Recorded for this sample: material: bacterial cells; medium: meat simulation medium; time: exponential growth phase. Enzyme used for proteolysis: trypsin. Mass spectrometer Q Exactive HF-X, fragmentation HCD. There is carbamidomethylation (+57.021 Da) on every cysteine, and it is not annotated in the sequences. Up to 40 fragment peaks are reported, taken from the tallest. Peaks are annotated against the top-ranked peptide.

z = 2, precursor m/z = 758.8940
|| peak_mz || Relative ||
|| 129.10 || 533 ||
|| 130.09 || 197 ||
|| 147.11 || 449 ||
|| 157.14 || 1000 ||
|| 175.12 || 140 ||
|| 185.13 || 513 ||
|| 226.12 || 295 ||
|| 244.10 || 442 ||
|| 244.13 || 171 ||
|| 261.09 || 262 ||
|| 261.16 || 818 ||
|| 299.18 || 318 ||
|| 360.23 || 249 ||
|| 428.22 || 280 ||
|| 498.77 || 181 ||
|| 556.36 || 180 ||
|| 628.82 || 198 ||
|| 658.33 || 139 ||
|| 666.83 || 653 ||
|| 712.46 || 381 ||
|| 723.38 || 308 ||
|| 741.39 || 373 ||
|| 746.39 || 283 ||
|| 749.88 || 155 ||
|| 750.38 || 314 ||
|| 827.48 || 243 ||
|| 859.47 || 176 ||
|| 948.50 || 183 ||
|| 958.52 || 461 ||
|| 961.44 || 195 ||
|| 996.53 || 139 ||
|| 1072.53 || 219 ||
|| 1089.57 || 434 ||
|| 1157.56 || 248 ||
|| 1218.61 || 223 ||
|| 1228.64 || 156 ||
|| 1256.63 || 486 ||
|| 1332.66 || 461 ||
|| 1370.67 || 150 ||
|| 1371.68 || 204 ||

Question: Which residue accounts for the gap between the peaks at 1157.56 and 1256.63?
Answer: The residue matching the gap of 99.07 is valine (V), residue mass 99.07.

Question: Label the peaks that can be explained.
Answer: 147.11 -> y(1), 261.16 -> y(2), 360.23 -> y(3), 556.36 -> y(5), 712.46 -> y(6), 827.48 -> y(7), 958.52 -> y(8), 1089.57 -> y(9), 1218.61 -> y(10), 1332.66 -> y(11), 666.83 -> y(11)^2, 723.38 -> y(12)^2, 185.13 -> b(2), 299.18 -> b(3), 428.22 -> b(4), 961.44 -> b(8), 1157.56 -> b(10), 1256.63 -> b(11), 628.82 -> b(11)^2, 1370.67 -> b(12), 129.10 -> y(1)-H2O, 130.09 -> y(1)-NH3, 244.13 -> y(2)-NH3, 157.14 -> a(2), 750.38 -> p-NH3^2, 244.10 -> internal-NE, 261.09 -> internal-EM, 1371.68 -> b(12) iso1

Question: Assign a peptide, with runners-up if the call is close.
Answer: AINEMMDRPVVNK
Match probability: 99%

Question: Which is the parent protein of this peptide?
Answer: tRNA 5-hydroxyuridine methyltransferase (trmR, A0AAW9JVG7, Carnobacterium maltaromaticum), residues 2 to 14.

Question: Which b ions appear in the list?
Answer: b2, b3, b4, b8, b10, b11 and b12.